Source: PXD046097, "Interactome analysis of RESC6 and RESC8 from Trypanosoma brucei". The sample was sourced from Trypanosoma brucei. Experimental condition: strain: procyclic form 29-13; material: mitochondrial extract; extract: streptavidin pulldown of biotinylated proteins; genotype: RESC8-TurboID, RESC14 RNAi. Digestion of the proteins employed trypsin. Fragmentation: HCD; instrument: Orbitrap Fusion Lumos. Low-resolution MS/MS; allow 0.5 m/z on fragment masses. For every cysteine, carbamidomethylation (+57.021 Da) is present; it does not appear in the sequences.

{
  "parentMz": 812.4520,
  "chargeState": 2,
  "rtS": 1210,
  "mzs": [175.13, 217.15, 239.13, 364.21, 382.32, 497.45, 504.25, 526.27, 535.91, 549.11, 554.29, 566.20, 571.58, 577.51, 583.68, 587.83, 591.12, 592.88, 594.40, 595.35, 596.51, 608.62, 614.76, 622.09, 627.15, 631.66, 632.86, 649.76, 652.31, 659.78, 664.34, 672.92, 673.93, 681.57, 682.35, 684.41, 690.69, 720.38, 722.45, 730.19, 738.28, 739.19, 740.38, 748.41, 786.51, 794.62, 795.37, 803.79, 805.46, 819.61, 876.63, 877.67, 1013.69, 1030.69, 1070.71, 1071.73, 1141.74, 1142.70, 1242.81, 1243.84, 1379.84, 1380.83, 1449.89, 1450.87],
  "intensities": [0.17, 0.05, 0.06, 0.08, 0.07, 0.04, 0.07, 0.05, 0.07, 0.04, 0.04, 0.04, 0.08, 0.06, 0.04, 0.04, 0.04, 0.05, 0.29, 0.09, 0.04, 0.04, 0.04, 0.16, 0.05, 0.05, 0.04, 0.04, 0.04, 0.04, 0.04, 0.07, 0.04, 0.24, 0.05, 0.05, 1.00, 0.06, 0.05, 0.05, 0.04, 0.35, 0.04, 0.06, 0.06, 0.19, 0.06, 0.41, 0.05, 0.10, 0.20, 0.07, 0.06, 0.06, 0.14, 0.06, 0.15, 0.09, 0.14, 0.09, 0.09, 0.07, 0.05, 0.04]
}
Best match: FPHTAGHGPKPPPKR (confidence 0.99)
Modifications: none; Formula: C75H114N24O17; Calculated monoisotopic mass: 1622.8794 Da; Precursor error: +6.2 ppm; Matched intensity: 75%; Bonds covered: 12 of 14; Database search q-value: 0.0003
Fragment matches:
m/z 175.13: y1
m/z 497.45: y4
m/z 594.40: y5
m/z 722.45: y6
m/z 819.61: y7
m/z 876.63: y8
m/z 1013.69: y9
m/z 1070.71: y10
m/z 535.91: y10++
m/z 1141.74: y11
m/z 571.58: y11++
m/z 1242.81: y12
m/z 622.09: y12++
m/z 1379.84: y13
m/z 690.69: y13++
m/z 739.19: y14++
m/z 554.29: b5
m/z 748.41: b7
m/z 805.46: b8
m/z 1030.69: b10
m/z 1449.89: b14
m/z 577.51: y5-NH3
m/z 681.57: y13-H2O++
m/z 364.21: b3-H2O
m/z 217.15: a2
m/z 526.27: a5
m/z 803.79: parent-H2O++
m/z 595.35: y5 13C
m/z 877.67: y8 13C
m/z 1071.73: y10 13C
m/z 1142.70: y11 13C
m/z 1243.84: y12 13C
m/z 1380.83: y13 13C
m/z 1450.87: b14 13C